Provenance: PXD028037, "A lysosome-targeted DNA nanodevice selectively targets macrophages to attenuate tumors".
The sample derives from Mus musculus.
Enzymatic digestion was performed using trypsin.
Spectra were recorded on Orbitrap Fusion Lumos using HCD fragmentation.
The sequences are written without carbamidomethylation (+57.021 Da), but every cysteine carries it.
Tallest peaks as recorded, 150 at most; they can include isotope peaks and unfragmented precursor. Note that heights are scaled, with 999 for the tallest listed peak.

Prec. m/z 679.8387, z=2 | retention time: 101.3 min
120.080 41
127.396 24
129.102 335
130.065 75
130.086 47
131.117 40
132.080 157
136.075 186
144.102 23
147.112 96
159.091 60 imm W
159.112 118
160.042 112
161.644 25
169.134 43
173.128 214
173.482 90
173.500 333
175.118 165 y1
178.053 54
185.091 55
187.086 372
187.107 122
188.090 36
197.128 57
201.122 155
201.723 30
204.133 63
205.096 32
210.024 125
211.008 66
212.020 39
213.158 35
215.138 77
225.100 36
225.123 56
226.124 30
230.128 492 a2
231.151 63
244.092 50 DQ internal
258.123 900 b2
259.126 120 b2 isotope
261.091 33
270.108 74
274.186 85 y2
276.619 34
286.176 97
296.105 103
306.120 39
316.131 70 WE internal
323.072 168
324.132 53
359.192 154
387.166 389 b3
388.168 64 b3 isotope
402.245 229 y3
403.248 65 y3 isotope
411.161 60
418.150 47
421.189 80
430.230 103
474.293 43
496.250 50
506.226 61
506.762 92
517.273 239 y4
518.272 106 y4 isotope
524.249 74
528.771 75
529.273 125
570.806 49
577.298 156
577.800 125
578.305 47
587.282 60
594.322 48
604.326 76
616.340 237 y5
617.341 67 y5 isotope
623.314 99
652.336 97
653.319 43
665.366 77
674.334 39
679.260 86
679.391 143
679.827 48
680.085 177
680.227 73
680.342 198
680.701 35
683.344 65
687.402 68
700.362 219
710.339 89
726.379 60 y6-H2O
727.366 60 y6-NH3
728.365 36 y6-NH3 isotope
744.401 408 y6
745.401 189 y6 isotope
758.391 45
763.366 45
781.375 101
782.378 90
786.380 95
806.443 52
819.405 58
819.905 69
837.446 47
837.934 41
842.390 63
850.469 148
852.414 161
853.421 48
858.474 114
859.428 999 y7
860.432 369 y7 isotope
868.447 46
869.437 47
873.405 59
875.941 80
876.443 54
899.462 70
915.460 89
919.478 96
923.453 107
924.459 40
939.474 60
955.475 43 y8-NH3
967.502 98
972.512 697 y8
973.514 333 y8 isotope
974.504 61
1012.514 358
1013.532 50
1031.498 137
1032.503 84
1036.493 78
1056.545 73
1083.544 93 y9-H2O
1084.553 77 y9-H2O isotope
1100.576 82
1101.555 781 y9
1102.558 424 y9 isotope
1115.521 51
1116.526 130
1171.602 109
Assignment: AWEIDQVDQVR
Certainty: 99%
Close rivals: nothing close
PTMs: none
Elemental formula: C59H91N17O20
Calculated monoisotopic mass: 1357.6626 Da
Bonds covered: 9 of 10
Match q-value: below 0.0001
Protein match: Interferon inducible GTPase 1C (Iigp1c, Q3UED7)
Position in protein: 326-336
Taxon: Mus musculus
Measured neutral mass: 1357.663 Da
Looks chimeric with: GEHSIVYLKPSYAFGSVGK, charge 3, m/z 680.36; its peaks: y1 147.112, y2 204.133, b3 324.132, b4 411.161, b5 524.249, y6 594.322, b6 623.314, y7 665.366, b7 786.380, b8 899.462, y9 915.460, y10 1012.514